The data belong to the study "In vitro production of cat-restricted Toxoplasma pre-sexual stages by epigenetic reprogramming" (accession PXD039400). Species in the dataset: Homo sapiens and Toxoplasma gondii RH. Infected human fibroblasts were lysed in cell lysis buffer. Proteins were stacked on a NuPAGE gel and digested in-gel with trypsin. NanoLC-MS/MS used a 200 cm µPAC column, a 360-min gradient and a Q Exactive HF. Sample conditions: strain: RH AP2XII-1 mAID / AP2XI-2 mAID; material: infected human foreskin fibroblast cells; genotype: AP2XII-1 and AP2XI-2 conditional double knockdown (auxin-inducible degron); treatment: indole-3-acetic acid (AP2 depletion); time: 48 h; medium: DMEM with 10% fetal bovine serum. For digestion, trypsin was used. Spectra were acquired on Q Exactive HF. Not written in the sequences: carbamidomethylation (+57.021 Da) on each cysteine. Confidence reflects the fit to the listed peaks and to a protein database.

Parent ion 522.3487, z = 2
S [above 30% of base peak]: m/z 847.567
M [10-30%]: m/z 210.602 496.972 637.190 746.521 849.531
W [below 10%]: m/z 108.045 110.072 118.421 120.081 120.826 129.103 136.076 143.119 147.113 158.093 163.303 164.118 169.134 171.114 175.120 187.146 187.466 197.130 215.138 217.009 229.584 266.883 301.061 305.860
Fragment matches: immonium F = 120.081 | y1-H2O = 129.103 | y1 = 147.113 | a2 = 169.134 | internal TL-CO = 187.146 | b2 = 197.130 | internal TL = 215.138 | y6 = 746.521 | y7 = 847.567
Match: VPTLLFLLK (strong, 85%); another sequence or form (very weak, 15%)
Mods: none
Formula: C53H90N10O11
Calculated monoisotopic mass: 1042.6791 Da
Precursor mass error: +3.6 ppm
Bonds covered: 3 of 8
Species: Toxoplasma gondii
Neutral mass: 1042.683 Da